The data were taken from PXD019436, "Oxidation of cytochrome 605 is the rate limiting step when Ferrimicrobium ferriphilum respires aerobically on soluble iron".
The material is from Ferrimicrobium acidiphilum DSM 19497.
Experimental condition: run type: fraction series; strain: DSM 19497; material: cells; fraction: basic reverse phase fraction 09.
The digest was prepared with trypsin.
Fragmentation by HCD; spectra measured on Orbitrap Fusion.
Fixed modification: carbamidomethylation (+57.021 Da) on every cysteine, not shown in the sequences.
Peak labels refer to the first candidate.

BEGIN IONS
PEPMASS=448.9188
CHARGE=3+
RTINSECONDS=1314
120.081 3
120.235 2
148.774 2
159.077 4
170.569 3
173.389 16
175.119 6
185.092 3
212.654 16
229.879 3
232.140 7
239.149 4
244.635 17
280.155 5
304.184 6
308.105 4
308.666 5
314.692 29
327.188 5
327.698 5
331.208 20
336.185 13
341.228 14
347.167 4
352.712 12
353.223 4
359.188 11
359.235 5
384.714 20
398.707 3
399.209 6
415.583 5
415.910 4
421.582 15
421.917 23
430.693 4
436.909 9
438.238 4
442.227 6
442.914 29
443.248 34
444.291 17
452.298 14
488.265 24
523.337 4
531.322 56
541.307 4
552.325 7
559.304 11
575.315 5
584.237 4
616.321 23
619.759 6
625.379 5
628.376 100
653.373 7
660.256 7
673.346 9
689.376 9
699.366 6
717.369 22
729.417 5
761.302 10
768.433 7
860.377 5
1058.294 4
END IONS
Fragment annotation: 175.119 -> y1, 331.208 -> y3, 444.291 -> y4, 531.322 -> y5, 628.376 -> y6, 314.692 -> y6++, 729.417 -> y7, 341.228 -> b3, 488.265 -> b4, 244.635 -> b4++, 559.304 -> b5, 280.155 -> b5++, 616.321 -> b6, 308.666 -> b6++, 717.369 -> b7, 359.188 -> b7++, 768.433 -> y8-H2O, 552.325 -> b6-CH4SO, 653.373 -> b7-CH4SO, 699.366 -> b7-H2O, 398.707 -> b8-H2O++, 442.227 -> b9-H2O++, 689.376 -> a7, 442.914 -> precursor-H2O+++, 159.077 -> internal GT, 185.092 -> internal PS, 443.248 -> precursor-H2O+++ isotope
Top hit: RLAM[+15.9949]AGTPSIGVR (99%)
Modified residues: oxidation on M4
Chemical formula: C56H101N19O17S
Theoretical neutral mass: 1343.7344 Da
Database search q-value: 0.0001
Protein's organism: Ferrimicrobium acidiphilum